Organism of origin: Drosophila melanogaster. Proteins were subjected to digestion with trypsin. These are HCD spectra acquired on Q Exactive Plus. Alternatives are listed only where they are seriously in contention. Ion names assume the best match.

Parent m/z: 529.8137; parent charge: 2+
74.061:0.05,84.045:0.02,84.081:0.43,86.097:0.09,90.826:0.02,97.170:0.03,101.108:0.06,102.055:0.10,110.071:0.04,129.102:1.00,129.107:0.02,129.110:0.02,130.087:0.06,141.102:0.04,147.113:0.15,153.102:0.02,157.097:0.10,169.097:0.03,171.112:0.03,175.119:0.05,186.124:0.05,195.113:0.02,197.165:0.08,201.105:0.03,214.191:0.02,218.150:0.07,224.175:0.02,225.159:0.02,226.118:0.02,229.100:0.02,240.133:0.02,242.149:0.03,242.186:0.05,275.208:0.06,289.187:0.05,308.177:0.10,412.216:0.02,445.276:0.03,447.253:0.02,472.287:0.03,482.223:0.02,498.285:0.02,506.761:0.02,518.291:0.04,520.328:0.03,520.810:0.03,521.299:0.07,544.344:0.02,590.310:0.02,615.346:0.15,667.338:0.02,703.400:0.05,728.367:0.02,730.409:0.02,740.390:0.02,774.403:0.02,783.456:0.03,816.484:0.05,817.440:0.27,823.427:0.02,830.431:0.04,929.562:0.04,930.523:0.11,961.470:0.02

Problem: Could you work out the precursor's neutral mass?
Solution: It comes to 1057.613 Da, via (m/z − 1.00728) × 2.

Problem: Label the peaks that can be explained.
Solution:
147.113 → y(1) +K
218.150 → y(2) +A
289.187 → y(3) +A
445.276 → y(5) +GV
544.344 → y(6) +V
730.409 → y(8) +GE
817.440 → y(9) +S
930.523 → y(10) +I
242.186 → b(2) +KI
129.102 → y(1)-H2O
130.087 → y(1)-NH3
224.175 → b(2)-H2O
225.159 → b(2)-NH3
101.108 → a(1)
214.191 → a(2)
520.810 → p-H2O++
521.299 → p-NH3++
242.149 → VAA internal
84.045 → imm. E-H2O
84.081 → imm. K-NH3
86.097 → imm. L/I
102.055 → imm. E

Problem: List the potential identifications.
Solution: KISGEVGVAAK, very strong
Probable co-eluting peptide: KLIIEADKK, 2+, precursor 529.33. Ions: y(2) 275.208, y(5) 590.310, y(6) 703.400, b(7) 783.456, y(7) 816.484, y(8) 929.562